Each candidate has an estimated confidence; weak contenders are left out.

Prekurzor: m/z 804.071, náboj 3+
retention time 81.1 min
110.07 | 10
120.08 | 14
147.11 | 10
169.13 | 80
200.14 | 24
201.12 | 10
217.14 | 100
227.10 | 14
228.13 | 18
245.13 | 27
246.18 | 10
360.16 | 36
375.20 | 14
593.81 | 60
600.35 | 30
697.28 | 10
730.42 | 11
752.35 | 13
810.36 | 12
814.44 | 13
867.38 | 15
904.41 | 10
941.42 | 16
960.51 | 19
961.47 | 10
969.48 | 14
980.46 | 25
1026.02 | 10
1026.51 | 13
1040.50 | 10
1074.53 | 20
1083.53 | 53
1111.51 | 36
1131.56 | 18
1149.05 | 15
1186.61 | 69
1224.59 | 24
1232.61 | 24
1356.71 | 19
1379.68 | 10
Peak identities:
* 147.11 = y_1 +K
* 246.18 = y_2 +V
* 730.42 = y_6
* 960.51 = y_8 +TE
* 1186.61 = y_10 +PE
* 593.81 = y_10^2
* 1356.71 = y_12 +GI
* 969.48 = y_17^2
* 1026.02 = y_18^2 +I
* 1083.53 = y_19^2 +D
* 1149.05 = y_20^2 +M
* 245.13 = b_2 +LM
* 360.16 = b_3 +D
* 1111.51 = b_10
* 1224.59 = b_11 +I
* 1074.53 = y_19-18^2
* 217.14 = a_2
* 227.10 = int. PE
* 110.07 = immonium H
Call: LMDIDSEHLGIPETEYHAIVK
Assignment confidence: 99%
Molecular formula: C107H168N26O35S
Taxon: Marchantia polymorpha
Precursor neutral mass: 2409.191 Da

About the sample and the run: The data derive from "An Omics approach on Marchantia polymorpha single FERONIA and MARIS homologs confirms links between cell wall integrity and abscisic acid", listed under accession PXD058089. Material from Marchantia polymorpha was analysed. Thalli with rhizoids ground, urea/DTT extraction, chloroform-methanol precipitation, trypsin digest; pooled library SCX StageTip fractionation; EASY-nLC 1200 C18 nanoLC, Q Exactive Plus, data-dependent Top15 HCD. Sample conditions: run type: fraction series; material: thallus with rhizoids; pooled conditions: Tak-1, Tak-2, Mpfer-1, Mpmri-1; extract: strong cation exchange fractionation; fraction: SCX fraction 8. Peptides were produced with trypsin as the protease. Acquisition details: instrument Q Exactive Plus, fragmentation HCD.